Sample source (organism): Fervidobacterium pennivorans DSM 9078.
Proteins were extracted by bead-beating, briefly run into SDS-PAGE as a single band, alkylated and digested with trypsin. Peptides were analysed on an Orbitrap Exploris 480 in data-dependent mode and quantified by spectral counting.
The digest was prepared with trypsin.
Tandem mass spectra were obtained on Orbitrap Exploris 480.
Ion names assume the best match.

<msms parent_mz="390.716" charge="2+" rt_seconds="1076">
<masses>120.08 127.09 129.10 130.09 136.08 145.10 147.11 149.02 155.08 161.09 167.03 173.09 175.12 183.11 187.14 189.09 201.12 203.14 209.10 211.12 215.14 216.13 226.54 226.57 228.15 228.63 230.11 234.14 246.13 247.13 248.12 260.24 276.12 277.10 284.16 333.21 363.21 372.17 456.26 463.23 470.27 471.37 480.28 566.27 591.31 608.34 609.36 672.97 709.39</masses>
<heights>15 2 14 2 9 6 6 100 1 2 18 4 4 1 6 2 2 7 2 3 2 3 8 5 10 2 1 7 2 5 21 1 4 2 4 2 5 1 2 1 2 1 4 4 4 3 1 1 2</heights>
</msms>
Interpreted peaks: 147.11 = y1, 234.14 = y2, 333.21 = y3, 480.28 = y4, 608.34 = y5, 709.39 = y6, 173.09 = b2, 129.10 = y1-H2O, 130.09 = y1-NH3, 216.13 = y2-H2O, 591.31 = y5-NH3, 155.08 = b2-H2O, 145.10 = a2, 120.08 = immonium F
Ranked matches: {"ATQFVSK": "near certain, 99%"}
Formula: C35H57N9O11
Matched intensity: 23%
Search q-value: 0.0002
Source protein: Sugar phosphatase of HAD superfamily (Ferpe_0294, H9UA92)
Order not shown by the fragments: none